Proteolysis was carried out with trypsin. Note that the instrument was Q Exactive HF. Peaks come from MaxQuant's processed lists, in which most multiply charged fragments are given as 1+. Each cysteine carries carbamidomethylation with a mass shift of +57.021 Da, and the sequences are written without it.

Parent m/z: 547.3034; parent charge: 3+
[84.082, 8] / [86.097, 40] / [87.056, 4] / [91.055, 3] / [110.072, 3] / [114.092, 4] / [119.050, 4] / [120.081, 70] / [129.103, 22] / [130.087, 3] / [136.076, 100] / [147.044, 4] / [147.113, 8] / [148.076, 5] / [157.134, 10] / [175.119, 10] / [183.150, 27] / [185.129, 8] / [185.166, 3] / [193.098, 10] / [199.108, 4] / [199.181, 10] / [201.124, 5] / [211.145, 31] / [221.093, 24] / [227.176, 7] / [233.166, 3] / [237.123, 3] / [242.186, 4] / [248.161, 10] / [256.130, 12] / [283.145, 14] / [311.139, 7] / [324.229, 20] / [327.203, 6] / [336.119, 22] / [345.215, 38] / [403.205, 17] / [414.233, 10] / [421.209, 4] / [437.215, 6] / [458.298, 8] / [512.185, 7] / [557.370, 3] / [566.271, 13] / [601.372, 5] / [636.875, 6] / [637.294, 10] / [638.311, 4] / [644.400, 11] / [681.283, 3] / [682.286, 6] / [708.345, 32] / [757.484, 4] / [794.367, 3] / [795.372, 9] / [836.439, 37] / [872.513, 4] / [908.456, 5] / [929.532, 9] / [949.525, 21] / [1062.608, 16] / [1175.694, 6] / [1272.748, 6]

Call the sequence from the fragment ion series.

The precursor m/z of 547.3034 at charge 3+ translates to a neutral mass of 1638.888 Da.

y series, C-terminal end first, starting from the mass of water plus a proton (19.018):
y1 175.119: +156.101 = R
y? 403.205: +228.086 = perhaps M + P, or N + N (order unknown)
y? 566.271: +163.066 = Y
y? 708.345: +142.074 = a gap consistent with A + A
y? 836.439: +128.094 = K
y? 949.525: +113.086 = L/I
y? 1062.608: +113.083 = L/I
y? 1175.694: +113.086 = L/I
y? 1272.748: +97.054 = P
Subtract the last y ion from the whole peptide (MH+): 367.15 = residues left unassigned

What the steps support is [367.15 Da]PLLLK[142.074 Da]Y[228.086 Da]R; they leave the rest open. L is written for L/I.

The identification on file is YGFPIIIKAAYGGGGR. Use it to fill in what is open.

367.15 Da is YGF, whose residues add up to 367.153.
142.074 Da is AA, whose residues add up to 142.074.
228.086 Da is GGGG, whose residues add up to 228.086.
Calculated mass 1638.888 Da; observed 1638.888 Da.

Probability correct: 0.99
Annotation: 84.082 [imm K-NH3]; 86.097 [imm L/I]; 120.081 [imm F]; 136.076 [imm Y]; 175.119 [y1]; 183.150 [internal PI-CO]; 193.098 [a2]; 199.181 [internal II-CO]; 211.145 [internal PI]; 221.093 [b2]; 227.176 [internal II]; 242.186 [internal IK]; 324.229 [internal PII]; 403.205 [y5]; 566.271 [y6]; 636.875 [y13++]; 708.345 [y8]; 836.439 [y9]; 949.525 [y10]; 1062.608 [y11]; 1175.694 [y12]; 1272.748 [y13]